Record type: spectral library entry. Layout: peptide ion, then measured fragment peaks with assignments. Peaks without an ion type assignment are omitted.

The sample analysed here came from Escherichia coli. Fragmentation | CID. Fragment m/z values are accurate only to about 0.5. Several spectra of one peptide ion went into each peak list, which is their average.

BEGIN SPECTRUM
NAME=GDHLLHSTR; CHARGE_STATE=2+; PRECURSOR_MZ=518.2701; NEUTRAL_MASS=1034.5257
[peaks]
1. mz[276.2]=3 = y2
2. mz[292.1]=7 = b3-H2O
3. mz[310.1]=7 = b3
4. mz[363.2]=10 = y3
5. mz[364.2]=3 = y3 13C
6. mz[405.1]=5 = b4-H2O
7. mz[423.1]=13 = b4
8. mz[424.0]=2 = b4 13C
9. mz[432.3]=59 = y7^2+
10. mz[482.2]=10 = y4-H2O
11. mz[500.2]=46 = y4
12. mz[501.2]=17 = y4 13C
13. mz[509.1]=100 = precursor-H2O^2+
14. mz[536.3]=8 = b5
15. mz[613.3]=28 = y5
16. mz[614.3]=8 = y5 13C
17. mz[673.3]=6 = b6
18. mz[726.3]=10 = y6
19. mz[727.4]=4 = y6 13C
20. mz[760.3]=3 = b7
END SPECTRUM
Certainty: almost certain

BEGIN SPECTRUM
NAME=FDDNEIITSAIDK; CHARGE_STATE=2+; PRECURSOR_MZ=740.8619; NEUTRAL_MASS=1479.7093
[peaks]
1. mz[262.1]=11 = y2
2. mz[375.3]=11 = y3
3. mz[446.4]=11 = y4
4. mz[533.3]=33 = y5
5. mz[603.2]=12 = b5-H2O
6. mz[604.2]=25 = b5-NH3
7. mz[621.0]=29 = b5
8. mz[621.9]=7 = b5 13C
9. mz[634.3]=100 = y6
10. mz[635.3]=22 = y6 13C
11. mz[717.1]=23 = b6-NH3
12. mz[718.2]=13 = b6-NH3 13C
13. mz[830.4]=24 = b7-NH3
14. mz[847.1]=16 = b7
15. mz[860.5]=76 = y8
16. mz[861.4]=27 = y8 13C
17. mz[931.5]=9 = b8-NH3
18. mz[989.5]=16 = y9
19. mz[1103.5]=13 = y10
20. mz[1218.5]=18 = y11
21. mz[1219.6]=18 = b11
22. mz[1334.6]=9 = b12
END SPECTRUM
Certainty: almost certain

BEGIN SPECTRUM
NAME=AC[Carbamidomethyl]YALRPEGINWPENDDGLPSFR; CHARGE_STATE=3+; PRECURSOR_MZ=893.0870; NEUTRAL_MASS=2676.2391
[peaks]
1. mz[506.3]=67 = y4
2. mz[507.4]=18 = y4 13C
3. mz[623.9]=69 = y11^2+
4. mz[676.5]=16 = y6
5. mz[716.6]=100 = b12^2+
6. mz[735.4]=32 = b6
7. mz[736.4]=11 = b6 13C
8. mz[774.0]=10 = y13^2+
9. mz[791.2]=13 = y7
10. mz[972.1]=34 = y17^2+
11. mz[1020.4]=18 = y9
12. mz[1021.4]=14 = y9 13C
13. mz[1050.2]=16 = y18^2+
14. mz[1077.6]=27 = b19-H2O^2+
15. mz[1086.6]=73 = b19^2+
16. mz[1106.7]=10 = y19^2+
17. mz[1131.5]=18 = b10 or y10-H2O
18. mz[1142.2]=10 = y20^2+
19. mz[1223.5]=21 = y21^2+
20. mz[1245.7]=26 = b11
21. mz[1246.4]=84 = y11
22. mz[1247.4]=45 = y11 13C
23. mz[1431.8]=27 = b12
END SPECTRUM
Certainty: almost certain

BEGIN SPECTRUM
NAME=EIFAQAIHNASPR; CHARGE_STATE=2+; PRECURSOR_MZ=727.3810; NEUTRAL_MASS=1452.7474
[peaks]
1. mz[272.3]=7 = y2
2. mz[359.4]=15 = y3
3. mz[372.3]=9 = b3-H2O
4. mz[430.3]=8 = y4
5. mz[443.3]=7 = b4-H2O
6. mz[497.7]=6 = y9^2+
7. mz[532.7]=16 = y10^2+
8. mz[544.2]=47 = y5
9. mz[545.3]=11 = y5 13C
10. mz[571.3]=6 = b5-H2O
11. mz[606.5]=46 = y11^2+
12. mz[642.3]=23 = b6-H2O
13. mz[660.3]=11 = b6
14. mz[662.9]=7 = y12^2+
15. mz[664.3]=5 = y6-NH3
16. mz[681.4]=100 = y6
17. mz[682.4]=33 = y6 13C
18. mz[794.5]=52 = y7
19. mz[795.5]=21 = y7 13C
20. mz[865.5]=55 = y8
21. mz[866.5]=23 = y8 13C
22. mz[910.3]=17 = b8
23. mz[911.4]=8 = b8 13C
24. mz[976.6]=6 = y9-NH3
25. mz[993.6]=30 = y9
26. mz[994.5]=17 = y9 13C
27. mz[1064.5]=15 = y10
28. mz[1065.6]=6 = y10 13C
29. mz[1077.6]=6 = b10-H2O
30. mz[1095.5]=9 = b10
31. mz[1164.4]=9 = b11-H2O
32. mz[1182.5]=10 = b11
33. mz[1211.5]=6 = y11
END SPECTRUM
Certainty: almost certain